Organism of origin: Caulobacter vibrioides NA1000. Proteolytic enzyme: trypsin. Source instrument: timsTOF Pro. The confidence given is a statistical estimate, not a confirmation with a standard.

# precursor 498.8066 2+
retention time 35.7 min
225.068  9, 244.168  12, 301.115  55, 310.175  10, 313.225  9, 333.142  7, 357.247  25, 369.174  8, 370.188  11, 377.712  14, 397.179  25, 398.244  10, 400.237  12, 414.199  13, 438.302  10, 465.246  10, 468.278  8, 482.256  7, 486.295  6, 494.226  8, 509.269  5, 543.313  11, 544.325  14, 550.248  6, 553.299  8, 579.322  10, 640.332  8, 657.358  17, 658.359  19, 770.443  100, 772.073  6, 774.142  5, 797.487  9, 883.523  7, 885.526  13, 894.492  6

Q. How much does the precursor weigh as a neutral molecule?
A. With 1.00728 as the proton mass, (m/z − 1.00728) × 2 = 995.599 Da.

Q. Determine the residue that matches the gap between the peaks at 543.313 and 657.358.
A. Peak-to-peak difference 114.045; matches asparagine (N), residue mass 114.043.

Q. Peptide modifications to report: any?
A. No, none to report.

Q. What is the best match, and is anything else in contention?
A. LLLNGELPK
Assignment confidence: 0.99

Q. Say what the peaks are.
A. 244.168 y2, 301.115 internal NGE, 357.247 y3, 398.244 internal LLNG, 414.199 internal LNGE, 468.278 y4-H2O, 486.295 y4, 543.313 y5, 640.332 y6-NH3, 657.358 y6, 770.443 y7, 883.523 y8

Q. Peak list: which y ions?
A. y2, y3, y4, y5, y6, y7 and y8.

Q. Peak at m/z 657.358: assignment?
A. The signal at m/z 657.358 corresponds to y6, namely the last 6 residues (NGELPK), charge 1+.